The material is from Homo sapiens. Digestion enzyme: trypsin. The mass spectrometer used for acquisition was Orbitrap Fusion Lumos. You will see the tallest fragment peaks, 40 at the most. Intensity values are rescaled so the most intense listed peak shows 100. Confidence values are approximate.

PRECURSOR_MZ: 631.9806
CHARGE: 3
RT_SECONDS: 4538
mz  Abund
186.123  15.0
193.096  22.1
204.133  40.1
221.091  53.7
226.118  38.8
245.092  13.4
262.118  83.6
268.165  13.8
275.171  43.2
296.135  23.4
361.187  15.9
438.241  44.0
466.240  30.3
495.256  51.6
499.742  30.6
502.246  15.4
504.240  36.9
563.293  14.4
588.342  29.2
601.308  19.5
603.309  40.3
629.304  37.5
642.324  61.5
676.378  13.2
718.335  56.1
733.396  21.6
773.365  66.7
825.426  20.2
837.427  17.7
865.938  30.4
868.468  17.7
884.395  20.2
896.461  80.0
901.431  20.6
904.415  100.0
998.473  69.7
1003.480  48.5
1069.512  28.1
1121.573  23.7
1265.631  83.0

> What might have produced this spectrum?
  YGLSAHPVAPQMFGYAGK: 99%

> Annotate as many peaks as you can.
mz,ion
186.123,y2-H2O
193.096,a2
204.133,y2
221.091,b2
226.118,internal PQ
268.165,internal PVA
275.171,y3
296.135,internal SAH
495.256,y5
499.742,y9++
601.308,a6
629.304,b6
642.324,y6
773.365,y7
825.426,b8
837.427,y16++
865.938,y17++
868.468,a9
884.395,y8-NH3
896.461,b9
901.431,y8
998.473,y9
1069.512,y10
1121.573,b11
1265.631,y12